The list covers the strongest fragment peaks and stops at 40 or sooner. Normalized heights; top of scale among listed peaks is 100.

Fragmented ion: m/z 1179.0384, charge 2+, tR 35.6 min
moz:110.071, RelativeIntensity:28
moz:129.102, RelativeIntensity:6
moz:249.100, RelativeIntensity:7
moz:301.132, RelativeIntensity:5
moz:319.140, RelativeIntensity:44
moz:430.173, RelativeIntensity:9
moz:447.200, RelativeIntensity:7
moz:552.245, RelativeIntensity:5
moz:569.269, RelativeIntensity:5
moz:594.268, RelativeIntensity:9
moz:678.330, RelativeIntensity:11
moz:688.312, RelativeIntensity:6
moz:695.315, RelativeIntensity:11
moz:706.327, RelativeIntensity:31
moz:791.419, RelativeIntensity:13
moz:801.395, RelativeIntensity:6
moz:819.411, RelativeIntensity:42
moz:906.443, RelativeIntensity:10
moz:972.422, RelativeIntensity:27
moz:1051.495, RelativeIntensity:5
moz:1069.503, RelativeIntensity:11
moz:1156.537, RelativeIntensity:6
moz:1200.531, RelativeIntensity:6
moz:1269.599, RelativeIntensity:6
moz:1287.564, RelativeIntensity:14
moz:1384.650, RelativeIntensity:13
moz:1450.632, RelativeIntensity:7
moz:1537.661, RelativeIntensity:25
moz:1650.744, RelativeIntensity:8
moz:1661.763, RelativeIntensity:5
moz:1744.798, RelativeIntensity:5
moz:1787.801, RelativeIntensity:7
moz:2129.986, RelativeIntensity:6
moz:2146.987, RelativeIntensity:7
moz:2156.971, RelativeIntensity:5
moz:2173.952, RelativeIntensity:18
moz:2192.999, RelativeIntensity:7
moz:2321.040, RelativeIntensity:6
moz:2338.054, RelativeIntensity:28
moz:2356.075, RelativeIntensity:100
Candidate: GPSQAQHISYSLDGGYTFEHY - 0.90
Precursor mass error: +9.6 ppm | Matched intensity: 45% | Cleavages seen: 9 of 20 | Precursor neutral mass: 2356.062 Da
Interpreted peaks: y2 = 319.140; b8 = 819.411; b7 = 706.327; imm H = 110.071; b13 = 1384.650; a8 = 791.419; a7 = 678.330; b10 = 1069.503; b9 = 906.443; y3-18 = 430.173; b11 = 1156.537; b7-18 = 688.312; b8-18 = 801.395; y2-18 = 301.132; b10-18 = 1051.495; b16 = 1661.763; b6 = 569.269; b17-18 = 1744.798; b6-17 = 552.245

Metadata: Protease used: trypsin.